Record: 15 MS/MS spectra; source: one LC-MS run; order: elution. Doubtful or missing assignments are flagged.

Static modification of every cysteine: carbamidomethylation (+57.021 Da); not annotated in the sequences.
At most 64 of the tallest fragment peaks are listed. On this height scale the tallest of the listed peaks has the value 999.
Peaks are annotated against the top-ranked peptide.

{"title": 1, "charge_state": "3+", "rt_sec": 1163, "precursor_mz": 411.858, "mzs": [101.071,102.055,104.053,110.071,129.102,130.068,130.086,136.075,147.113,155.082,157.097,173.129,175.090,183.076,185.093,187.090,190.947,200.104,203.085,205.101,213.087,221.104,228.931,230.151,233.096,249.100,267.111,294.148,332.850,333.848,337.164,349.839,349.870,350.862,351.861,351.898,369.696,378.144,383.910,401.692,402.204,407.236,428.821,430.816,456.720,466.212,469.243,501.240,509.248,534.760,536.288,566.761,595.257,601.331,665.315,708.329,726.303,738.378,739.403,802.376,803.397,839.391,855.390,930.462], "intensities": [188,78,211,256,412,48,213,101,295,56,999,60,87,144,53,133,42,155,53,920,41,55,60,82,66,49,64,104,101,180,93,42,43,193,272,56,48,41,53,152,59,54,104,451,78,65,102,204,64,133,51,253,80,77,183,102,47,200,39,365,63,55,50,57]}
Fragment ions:
y1	147.113
y2	294.148
y3	407.236
y5	665.315
y6	802.376
y6²⁺	401.692
y8²⁺	501.240
y9²⁺	566.761
b2	233.096
y1-H2O	129.102
y1-NH3	130.086
y2-CH4SO	230.151
y6-CH4SO	738.378
y6-CH4SO²⁺	369.696
y7-H2O²⁺	456.720
y8-CH4SO²⁺	469.243
y9-CH4SO²⁺	534.760
a2	205.101
internal-AQH	337.164
immonium Q	101.071
immonium E	102.055
immonium M	104.053
immonium H	110.071
Best candidate: TMAQHEELM[+15.9949]K
Est. probability: 0.99
Mods: oxidation on M9
Share of listed intensity explained: 51%

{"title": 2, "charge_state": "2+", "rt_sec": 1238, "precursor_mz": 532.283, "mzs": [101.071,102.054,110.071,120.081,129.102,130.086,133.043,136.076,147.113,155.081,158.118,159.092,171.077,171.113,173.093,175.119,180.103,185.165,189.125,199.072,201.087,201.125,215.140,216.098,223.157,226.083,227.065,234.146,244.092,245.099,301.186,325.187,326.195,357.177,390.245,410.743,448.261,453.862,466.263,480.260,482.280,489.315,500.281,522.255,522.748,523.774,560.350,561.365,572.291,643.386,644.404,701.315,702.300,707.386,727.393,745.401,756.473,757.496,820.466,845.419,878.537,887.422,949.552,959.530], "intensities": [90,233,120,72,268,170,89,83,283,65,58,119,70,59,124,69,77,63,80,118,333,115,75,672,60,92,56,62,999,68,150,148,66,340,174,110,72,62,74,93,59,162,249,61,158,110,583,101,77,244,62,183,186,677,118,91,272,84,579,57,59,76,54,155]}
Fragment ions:
y1	147.113
y2	234.146
y3	390.245
y4	489.315
y5	560.350
y6	707.386
y7	820.466
y7²⁺	410.743
b2	244.092
b3	357.177
y1-H2O	129.102
y1-NH3	130.086
y6-CH4SO	643.386
y7-CH4SO	756.473
b2-H2O	226.083
b2-NH3	227.065
a2	216.098
precursor-CH4SO²⁺	500.281
precursor-NH3²⁺	523.774
internal-AV	171.113
immonium E	102.054
Best candidate: NELM[+15.9949]AVRSK
Est. probability: 0.99
Mods: oxidation on M4
Share of listed intensity explained: 60%

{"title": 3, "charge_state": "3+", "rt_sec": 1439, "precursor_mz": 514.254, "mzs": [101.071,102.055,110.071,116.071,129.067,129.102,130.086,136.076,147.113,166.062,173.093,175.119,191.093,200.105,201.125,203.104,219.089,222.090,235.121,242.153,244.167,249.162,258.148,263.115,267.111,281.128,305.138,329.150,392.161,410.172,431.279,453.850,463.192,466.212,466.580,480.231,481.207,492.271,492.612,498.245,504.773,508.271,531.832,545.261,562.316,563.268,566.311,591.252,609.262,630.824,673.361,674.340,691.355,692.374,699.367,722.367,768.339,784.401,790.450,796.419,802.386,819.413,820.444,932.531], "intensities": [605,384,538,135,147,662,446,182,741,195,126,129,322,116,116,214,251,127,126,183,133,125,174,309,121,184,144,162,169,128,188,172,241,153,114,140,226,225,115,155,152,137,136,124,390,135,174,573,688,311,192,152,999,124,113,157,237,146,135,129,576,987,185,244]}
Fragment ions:
y1	147.113
y3	431.279
y4	562.316
y5	691.355
y6	819.413
y9²⁺	566.311
y10²⁺	630.824
y11²⁺	699.367
b2	281.128
b3	410.172
b4	481.207
b5	609.262
b5²⁺	305.138
y1-H2O	129.102
y1-NH3	130.086
y2-NH3	258.148
y5-H2O	673.361
y5-NH3	674.340
y6-NH3	802.386
b2-H2O	263.115
b3-H2O	392.161
b4-H2O	463.192
b5-H2O	591.252
a1	116.071
internal-AQ	200.105
internal-QI	242.153
internal-HE	267.111
internal-EAQ	329.150
immonium Q	101.071
immonium E	102.055
immonium H	110.071
Best candidate: [+42.0106]-THEAQIQEMRQK
Est. probability: 0.99
Mods: acetylation on the N-terminus
Share of listed intensity explained: 67%

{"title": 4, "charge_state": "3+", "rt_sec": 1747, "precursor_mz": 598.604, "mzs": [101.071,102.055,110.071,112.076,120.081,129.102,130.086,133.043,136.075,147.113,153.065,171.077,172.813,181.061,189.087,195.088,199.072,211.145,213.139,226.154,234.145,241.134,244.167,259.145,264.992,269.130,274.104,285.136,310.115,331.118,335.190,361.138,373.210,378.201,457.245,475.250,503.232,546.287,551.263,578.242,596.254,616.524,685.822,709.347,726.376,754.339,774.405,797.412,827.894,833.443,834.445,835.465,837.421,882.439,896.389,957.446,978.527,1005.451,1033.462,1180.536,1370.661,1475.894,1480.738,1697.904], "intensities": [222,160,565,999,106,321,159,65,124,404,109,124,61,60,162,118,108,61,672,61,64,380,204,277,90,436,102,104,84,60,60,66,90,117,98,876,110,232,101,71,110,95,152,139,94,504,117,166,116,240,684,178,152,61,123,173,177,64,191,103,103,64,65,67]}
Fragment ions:
y1	147.113
y2	234.145
y4	378.201
y5	475.250
y6	546.287
y15²⁺	754.339
y15³⁺	503.232
y1-H2O	129.102
y1-NH3	130.086
y5-H2O	457.245
b2-H2O	269.130
b5-H2O	578.242
a1	112.076
a2	259.145
internal-HG	195.088
internal-FH	285.136
internal-HGD	310.115
immonium Q	101.071
immonium H	110.071
immonium F	120.081
immonium C(cam)	133.043
Best candidate: [+42.0106]-PFHGDIQCGGHAPGSSK
Est. probability: 0.99
Mods: acetylation on the N-terminus
Share of listed intensity explained: 49%

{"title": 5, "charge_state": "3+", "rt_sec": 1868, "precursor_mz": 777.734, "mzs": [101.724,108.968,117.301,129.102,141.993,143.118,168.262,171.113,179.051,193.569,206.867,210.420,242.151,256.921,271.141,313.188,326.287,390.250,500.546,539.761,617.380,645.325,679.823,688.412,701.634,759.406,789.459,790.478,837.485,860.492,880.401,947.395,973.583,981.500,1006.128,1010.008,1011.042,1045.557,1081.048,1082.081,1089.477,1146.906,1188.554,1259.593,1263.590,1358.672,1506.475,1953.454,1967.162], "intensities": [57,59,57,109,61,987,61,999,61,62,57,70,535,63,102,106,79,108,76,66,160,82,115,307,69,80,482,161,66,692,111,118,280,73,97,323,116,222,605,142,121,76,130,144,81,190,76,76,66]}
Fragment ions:
y3	390.250
y5	617.380
y6	688.412
y7	789.459
y8	860.492
y9	973.583
y17²⁺	981.500
y18²⁺	1010.008
y20²⁺	1081.048
b2	171.113
b3	242.151
b4	313.188
y1-H2O	129.102
a2	143.118
Best candidate: AVAAGNSCRQEDVIATANLSRK
Est. probability: 0.90
Mods: only the fixed ones
Share of listed intensity explained: 64%

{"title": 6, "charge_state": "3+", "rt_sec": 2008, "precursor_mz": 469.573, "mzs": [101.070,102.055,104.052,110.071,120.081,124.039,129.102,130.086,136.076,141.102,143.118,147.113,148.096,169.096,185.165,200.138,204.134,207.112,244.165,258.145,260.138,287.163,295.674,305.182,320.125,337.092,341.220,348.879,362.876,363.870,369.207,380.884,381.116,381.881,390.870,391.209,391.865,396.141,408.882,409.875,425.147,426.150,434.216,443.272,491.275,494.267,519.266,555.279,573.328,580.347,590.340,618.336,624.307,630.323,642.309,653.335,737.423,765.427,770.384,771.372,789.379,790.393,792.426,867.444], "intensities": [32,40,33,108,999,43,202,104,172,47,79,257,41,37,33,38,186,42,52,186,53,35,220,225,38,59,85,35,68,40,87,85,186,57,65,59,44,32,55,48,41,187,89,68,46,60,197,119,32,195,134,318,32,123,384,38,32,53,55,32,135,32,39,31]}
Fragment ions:
y1	147.113
y2	204.134
y3	305.182
y5	555.279
y6	642.309
y7	789.379
y11²⁺	630.323
b3	391.209
b4	519.266
b4²⁺	260.138
b5	618.336
y1-H2O	129.102
y1-NH3	130.086
y7-H2O	771.372
a2	207.112
a4	491.275
a5	590.340
immonium Q	101.070
immonium F	120.081
immonium Y	136.076
Best candidate: FSRQVFSSYTGK
Est. probability: 0.99
Mods: none
Share of listed intensity explained: 56%

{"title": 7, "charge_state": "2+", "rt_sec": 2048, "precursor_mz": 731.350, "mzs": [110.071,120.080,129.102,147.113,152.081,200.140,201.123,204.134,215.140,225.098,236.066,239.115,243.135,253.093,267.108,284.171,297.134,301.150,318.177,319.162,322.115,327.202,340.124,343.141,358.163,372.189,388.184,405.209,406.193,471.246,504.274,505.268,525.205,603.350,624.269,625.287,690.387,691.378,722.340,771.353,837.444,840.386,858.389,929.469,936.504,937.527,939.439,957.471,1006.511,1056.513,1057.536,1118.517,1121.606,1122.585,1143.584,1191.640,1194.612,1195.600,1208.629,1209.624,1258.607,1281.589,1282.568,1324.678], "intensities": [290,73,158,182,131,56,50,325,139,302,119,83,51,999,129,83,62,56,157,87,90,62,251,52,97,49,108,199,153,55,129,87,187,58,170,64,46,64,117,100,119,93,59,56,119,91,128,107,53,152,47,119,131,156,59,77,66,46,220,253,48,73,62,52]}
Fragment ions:
y1	147.113
y2	204.134
y3	318.177
y4	405.209
y5	504.274
y6	603.350
y7	690.387
y8	837.444
y9	936.504
y11	1121.606
y12	1208.629
b2	253.093
b3	340.124
b5	525.205
b6	624.269
b7	771.353
b8	858.389
b10	1056.513
y1-H2O	129.102
y3-NH3	301.150
y4-NH3	388.184
b3-H2O	322.115
b9-H2O	939.439
a2	225.098
precursor-NH3²⁺	722.340
internal-SGQV	372.189
immonium H	110.071
immonium F	120.080
y12+i	1209.624
Best candidate: DHSGQVFSVVSNGK at M+1
Est. probability: 0.90
Mods: none
Share of listed intensity explained: 65%

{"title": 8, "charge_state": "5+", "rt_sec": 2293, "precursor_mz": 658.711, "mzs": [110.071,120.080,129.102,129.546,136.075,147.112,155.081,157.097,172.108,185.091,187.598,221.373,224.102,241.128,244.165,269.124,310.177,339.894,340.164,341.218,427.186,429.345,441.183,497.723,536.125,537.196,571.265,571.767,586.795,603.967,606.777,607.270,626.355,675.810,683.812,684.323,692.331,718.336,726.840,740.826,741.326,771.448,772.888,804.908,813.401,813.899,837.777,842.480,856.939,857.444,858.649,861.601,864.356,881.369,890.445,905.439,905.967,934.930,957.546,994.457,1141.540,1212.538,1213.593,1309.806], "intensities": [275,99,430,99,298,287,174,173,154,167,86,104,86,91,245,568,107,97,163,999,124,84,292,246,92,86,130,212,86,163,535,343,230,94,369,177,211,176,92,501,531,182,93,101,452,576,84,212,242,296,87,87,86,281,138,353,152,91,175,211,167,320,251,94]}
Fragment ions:
y1	147.112
y2	244.165
y3	341.218
y7	771.448
y14²⁺	813.401
y16²⁺	905.439
y16³⁺	603.967
b7²⁺	441.183
b8²⁺	497.723
b9²⁺	571.265
b10	1212.538
b10²⁺	606.777
b12²⁺	683.812
b13²⁺	740.826
y1-H2O	129.102
internal-PGN	269.124
internal-APGN	340.164
immonium H	110.071
immonium F	120.080
b13²⁺+i	741.326
y14²⁺+i	813.899
Best candidate: [+42.0106]-NNDSRDHIFAPGNPSSDLDHTWTNSKPPK
Est. probability: 0.90
Mods: acetylation on the N-terminus
Share of listed intensity explained: 54%

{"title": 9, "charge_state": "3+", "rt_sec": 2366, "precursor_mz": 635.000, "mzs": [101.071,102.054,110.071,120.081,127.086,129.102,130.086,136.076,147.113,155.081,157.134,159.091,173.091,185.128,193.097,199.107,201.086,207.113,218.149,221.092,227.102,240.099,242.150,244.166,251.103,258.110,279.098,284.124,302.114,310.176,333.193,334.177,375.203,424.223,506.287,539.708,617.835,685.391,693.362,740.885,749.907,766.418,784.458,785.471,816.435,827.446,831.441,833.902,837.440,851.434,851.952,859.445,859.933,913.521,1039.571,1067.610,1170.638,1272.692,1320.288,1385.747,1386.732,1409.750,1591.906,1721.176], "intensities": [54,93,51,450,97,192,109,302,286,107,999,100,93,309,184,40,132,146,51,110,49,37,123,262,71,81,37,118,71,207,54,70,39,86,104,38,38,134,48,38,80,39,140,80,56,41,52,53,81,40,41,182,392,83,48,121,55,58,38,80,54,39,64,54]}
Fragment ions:
y1	147.113
y2	310.176
y3	424.223
y14²⁺	859.445
b2	185.128
b3	242.150
y1-H2O	129.102
y1-NH3	130.086
y12-NH3²⁺	740.885
a2	157.134
internal-IGY	334.177
immonium Q	101.071
immonium Y	136.076
Best candidate: AIGYLNTGYQRQLNYK at M+1
Est. probability: 0.75
Lower-ranked matches: AIGYLN[+0.9840]TGYQRQLNYK (0.05); something unlisted (0.20)

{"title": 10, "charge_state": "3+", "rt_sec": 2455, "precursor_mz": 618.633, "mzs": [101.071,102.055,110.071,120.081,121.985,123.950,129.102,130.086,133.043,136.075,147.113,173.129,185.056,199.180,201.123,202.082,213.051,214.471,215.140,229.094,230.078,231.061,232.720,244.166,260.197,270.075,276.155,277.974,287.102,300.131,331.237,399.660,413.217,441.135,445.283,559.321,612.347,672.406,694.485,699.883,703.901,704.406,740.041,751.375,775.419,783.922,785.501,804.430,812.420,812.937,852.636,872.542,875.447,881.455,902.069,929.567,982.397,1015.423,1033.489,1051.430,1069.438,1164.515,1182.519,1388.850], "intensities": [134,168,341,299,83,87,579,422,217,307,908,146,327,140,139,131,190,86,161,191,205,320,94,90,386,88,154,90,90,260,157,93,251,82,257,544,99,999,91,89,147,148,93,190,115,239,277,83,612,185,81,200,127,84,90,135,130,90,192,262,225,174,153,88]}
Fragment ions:
y1	147.113
y2	260.197
y3	331.237
y4	445.283
y5	559.321
y6	672.406
y7	785.501
y13²⁺	703.901
y14²⁺	783.922
y15²⁺	812.420
b2	231.061
y1-H2O	129.102
y1-NH3	130.086
b2-H2O	213.051
b3-H2O	270.075
internal-SL-CO	173.129
internal-SL	201.123
internal-NN	229.094
internal-NNA	300.131
internal-LNNA	413.217
immonium F	120.081
immonium C(cam)	133.043
y13²⁺+i	704.406
Best candidate: DN[+0.9840]GCFRSSGSLLNNAIK
Est. probability: 0.60
Lower-ranked matches: DNGCFRSSGSLLNNAIK at M+1 (0.40)

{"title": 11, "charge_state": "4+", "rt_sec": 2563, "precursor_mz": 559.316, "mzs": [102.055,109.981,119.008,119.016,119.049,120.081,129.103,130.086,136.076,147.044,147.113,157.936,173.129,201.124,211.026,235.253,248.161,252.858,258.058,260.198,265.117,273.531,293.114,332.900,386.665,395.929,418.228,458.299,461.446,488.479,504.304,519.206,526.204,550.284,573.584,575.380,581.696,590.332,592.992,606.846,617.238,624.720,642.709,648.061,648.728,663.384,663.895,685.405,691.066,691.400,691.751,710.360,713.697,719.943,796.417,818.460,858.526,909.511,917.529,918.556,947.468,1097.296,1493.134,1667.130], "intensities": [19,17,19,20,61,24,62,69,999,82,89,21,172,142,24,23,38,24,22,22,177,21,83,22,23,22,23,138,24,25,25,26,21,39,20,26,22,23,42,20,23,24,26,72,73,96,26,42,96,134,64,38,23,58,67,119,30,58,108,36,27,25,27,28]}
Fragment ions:
y1	147.113
y2	248.161
y4	458.299
y10²⁺	606.846
y11²⁺	663.384
y17³⁺	691.066
b2	293.114
b14³⁺	592.992
y1-H2O	129.103
y1-NH3	130.086
a2	265.117
immonium E	102.055
immonium Y	136.076
y17³⁺+i	691.400
Best candidate: YEARLYILQQARRDPLTK
Est. probability: 0.90
Mods: none
Share of listed intensity explained: 50%

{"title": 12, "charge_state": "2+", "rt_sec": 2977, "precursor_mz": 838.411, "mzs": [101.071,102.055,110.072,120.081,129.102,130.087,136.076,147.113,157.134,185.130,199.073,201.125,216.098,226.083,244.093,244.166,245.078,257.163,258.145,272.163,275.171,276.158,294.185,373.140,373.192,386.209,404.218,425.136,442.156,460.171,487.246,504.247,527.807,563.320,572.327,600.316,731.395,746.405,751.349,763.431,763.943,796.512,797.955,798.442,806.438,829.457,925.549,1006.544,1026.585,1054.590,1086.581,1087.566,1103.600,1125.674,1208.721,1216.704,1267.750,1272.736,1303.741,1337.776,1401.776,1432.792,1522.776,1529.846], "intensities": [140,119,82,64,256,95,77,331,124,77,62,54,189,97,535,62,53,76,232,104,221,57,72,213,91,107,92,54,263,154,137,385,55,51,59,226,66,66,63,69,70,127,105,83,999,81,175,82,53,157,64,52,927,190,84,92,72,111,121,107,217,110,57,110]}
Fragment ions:
y1	147.113
y2	276.158
y4	504.247
b2	244.093
b3	373.140
b4	460.171
y1-H2O	129.102
y1-NH3	130.087
y2-H2O	258.145
y5-NH3	600.316
b2-H2O	226.083
b4-H2O	442.156
a2	216.098
immonium Q	101.071
immonium E	102.055
immonium F	120.081
Best candidate: NEESLPFQNLPMEK
Est. probability: 0.90
Mods: none
Share of listed intensity explained: 35%

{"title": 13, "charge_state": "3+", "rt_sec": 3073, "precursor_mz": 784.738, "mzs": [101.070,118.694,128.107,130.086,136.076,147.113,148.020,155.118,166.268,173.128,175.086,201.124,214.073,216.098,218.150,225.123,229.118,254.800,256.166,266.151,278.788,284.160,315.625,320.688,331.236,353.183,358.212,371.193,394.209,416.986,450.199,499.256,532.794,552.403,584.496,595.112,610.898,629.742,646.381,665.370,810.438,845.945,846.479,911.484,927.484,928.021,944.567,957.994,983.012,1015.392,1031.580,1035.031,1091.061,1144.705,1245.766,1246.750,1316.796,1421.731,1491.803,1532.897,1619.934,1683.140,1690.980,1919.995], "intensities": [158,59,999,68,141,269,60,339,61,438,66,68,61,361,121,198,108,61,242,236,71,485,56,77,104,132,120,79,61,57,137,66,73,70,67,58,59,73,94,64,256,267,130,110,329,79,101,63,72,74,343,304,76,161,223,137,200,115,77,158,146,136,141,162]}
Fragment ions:
y1	147.113
y2	218.150
y3	331.236
y8	944.567
y9	1031.580
y15²⁺	810.438
y16²⁺	845.945
y17²⁺	927.484
y19²⁺	1035.031
b2	284.160
b3	371.193
b4	499.256
y1-NH3	130.086
y2-NH3	201.124
y18-NH3²⁺	983.012
b2-H2O	266.151
b3-H2O	353.183
a1	128.107
a2	256.166
internal-QS	216.098
internal-SQYA	450.199
immonium Q	101.070
immonium Y	136.076
Best candidate: [+42.0106]-LQSQYASSEATISQLRSELAK
Est. probability: 0.99
Mods: acetylation on the N-terminus
Share of listed intensity explained: 54%

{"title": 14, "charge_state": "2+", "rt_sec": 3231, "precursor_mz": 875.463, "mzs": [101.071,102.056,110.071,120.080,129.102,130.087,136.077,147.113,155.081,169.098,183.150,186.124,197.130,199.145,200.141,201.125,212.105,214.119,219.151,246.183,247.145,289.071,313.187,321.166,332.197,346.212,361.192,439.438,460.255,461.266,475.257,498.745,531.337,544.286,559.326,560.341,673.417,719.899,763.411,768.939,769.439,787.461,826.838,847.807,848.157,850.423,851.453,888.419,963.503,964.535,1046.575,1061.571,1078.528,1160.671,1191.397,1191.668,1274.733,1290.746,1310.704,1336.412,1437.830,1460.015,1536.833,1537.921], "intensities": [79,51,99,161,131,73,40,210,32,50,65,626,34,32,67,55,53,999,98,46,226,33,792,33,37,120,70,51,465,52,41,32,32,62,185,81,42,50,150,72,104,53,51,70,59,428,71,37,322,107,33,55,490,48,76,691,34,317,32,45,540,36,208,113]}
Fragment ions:
y1	147.113
y3	332.197
y8	850.423
y9	963.503
y10	1078.528
y14	1536.833
b2	214.119
b3	313.187
b4	460.255
b5	559.326
y1-H2O	129.102
y1-NH3	130.087
a2	186.124
internal-VV	199.145
internal-IS	201.125
internal-VF-CO	219.151
internal-VF	247.145
internal-VVF	346.212
internal-FVID	475.257
immonium Q	101.071
immonium F	120.080
Best candidate: NVVFVIDISGSMRGQK
Est. probability: 0.90
Mods: none
Share of listed intensity explained: 60%

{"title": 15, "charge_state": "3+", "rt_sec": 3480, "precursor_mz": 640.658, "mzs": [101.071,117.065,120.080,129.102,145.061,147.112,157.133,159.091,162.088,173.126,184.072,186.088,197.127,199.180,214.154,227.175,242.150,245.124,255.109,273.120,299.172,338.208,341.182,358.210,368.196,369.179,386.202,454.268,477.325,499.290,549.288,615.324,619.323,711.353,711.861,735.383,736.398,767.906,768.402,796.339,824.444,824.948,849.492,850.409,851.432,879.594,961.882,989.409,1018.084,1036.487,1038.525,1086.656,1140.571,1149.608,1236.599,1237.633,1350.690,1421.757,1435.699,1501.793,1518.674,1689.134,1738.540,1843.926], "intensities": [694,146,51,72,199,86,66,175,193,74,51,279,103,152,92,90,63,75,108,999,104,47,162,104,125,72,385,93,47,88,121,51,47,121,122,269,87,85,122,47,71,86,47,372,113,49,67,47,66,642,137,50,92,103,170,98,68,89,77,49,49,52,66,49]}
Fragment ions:
y1	147.112
y4	549.288
y6	735.383
y6²⁺	368.196
y7	850.409
y8	1036.487
y10	1236.599
y12²⁺	711.353
y14²⁺	824.444
b2	145.061
b3	273.120
b4	386.202
b5	499.290
y1-H2O	129.102
b3-H2O	255.109
b4-NH3	369.179
a2	117.065
a3	245.124
a4	358.210
internal-GQ	186.088
internal-LI-CO	199.180
internal-QL-CO	214.154
internal-LI	227.175
internal-QL	242.150
internal-GQL	299.172
immonium Q	101.071
immonium W	159.091
y12²⁺+i	711.861
y14²⁺+i	824.948
Best candidate: SGQLIANSIWDSVMRDK
Est. probability: 0.99
Mods: none
Share of listed intensity explained: 69%

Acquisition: Origin (species): Homo sapiens. Digested with trypsin. Fragmentation by HCD.